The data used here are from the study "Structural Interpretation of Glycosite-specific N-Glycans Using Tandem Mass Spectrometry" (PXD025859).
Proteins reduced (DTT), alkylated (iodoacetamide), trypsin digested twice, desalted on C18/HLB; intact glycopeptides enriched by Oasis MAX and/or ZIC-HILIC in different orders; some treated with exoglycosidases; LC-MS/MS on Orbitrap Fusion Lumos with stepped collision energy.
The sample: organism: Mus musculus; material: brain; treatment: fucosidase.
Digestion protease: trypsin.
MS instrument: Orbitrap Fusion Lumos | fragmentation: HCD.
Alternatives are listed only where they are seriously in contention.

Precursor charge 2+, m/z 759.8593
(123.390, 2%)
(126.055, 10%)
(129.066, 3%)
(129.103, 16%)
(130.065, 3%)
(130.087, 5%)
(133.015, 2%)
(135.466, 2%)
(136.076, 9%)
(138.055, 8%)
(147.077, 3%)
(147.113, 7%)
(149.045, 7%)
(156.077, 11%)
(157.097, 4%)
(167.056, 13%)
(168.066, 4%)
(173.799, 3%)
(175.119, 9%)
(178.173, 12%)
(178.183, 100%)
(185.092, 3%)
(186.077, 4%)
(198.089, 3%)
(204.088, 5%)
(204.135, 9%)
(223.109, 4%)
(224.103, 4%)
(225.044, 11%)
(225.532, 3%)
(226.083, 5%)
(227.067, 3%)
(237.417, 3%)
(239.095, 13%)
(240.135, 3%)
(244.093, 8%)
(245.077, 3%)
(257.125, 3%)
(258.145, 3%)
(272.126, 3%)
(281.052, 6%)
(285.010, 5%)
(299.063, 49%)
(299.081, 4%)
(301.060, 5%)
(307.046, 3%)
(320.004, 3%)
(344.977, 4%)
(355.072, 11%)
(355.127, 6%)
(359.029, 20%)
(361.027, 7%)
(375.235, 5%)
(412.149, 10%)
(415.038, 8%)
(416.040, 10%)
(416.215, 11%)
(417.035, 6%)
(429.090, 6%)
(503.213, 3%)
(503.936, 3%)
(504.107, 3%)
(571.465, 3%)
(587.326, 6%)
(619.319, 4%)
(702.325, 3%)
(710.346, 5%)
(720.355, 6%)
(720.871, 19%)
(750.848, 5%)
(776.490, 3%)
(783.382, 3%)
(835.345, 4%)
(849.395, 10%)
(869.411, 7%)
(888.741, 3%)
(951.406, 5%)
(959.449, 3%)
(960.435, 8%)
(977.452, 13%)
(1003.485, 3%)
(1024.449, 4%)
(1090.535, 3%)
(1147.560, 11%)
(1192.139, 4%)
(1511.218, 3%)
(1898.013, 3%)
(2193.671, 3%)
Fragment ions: y1 at 175.119; b2-H2O at 226.083; b2-NH3 at 227.067; b2 at 244.093; b3-NH3 at 355.127; y3 at 375.235; b4-NH3 at 412.149; y6 at 720.355; prec-H2O^2 at 750.848; y7 at 849.395; y8-H2O at 959.449; y8-NH3 at 960.435; y8 at 977.452; y9 at 1090.535; y10 at 1147.560
Best hit: QDQGLQEETDTVR 0.99
Modifications: none
Molecular formula: C60H99N19O27
Error: +5.4 ppm
Share of listed intensity explained: 16%
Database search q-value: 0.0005
Source protein: Testis-specific Y-encoded-like protein 4 (Tspyl4, Q8VD63)
Protein positions: 29-41
Residues the ladder does not order: Q1-D2, E8-D10, T11-V12